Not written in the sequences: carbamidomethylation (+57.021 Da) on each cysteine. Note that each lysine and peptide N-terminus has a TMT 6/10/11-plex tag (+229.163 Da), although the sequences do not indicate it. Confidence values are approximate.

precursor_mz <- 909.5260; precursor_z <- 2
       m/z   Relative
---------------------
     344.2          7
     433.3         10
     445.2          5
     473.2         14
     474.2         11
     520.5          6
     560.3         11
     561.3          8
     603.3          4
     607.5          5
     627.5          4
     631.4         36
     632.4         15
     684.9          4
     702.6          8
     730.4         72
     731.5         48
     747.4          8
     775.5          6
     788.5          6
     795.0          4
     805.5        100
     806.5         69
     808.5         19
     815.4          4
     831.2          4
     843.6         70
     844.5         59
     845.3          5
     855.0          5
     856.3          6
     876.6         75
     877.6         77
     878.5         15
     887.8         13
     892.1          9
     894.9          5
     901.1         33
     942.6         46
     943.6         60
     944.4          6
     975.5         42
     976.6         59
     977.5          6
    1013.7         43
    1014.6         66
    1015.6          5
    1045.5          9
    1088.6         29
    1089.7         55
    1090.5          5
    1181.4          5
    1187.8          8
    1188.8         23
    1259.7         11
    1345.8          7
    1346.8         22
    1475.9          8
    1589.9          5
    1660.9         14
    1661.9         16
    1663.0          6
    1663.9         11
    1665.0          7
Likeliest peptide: NESAVIVAPTSSGK
Confidence in the match: 99%
Monoisotopic mass: 1817.0300 Da
Precursor mass error: +4.1 ppm
Share of listed intensity explained: 43%
Measured neutral mass: 1817.037 Da
Annotation: b1 344.2 | y2 433.3 | a2 445.2 | b2 473.2 | y3 520.5 | b3 560.3 | a4 603.3 | y4 607.5 | b4 631.4 | b4 iso1 632.4 | a5 702.6 | b5 730.4 | y6-NH3 788.5 | y6 805.5 | a6 815.4 | b6 843.6 | y7 876.6 | b7 942.6 | y8 975.5 | b8 1013.7 | y9 1088.6 | y10 1187.8 | y12 1345.8

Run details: Organism: Homo sapiens. The sample: run type: fraction series; strain: Jurkat; material: cells; health: T-cell acute lymphoblastic leukemia cell line; time: 4 hours; tmt channels: vehicle (DMSO) x3, ALV1 1 µM, ALV2 1 µM; fraction: 8. For digestion, trypsin was used. For these measurements the instrument was Orbitrap Fusion Lumos and fragmentation was done by CID. Fragments were measured at unit resolution, so match them within 0.5 m/z.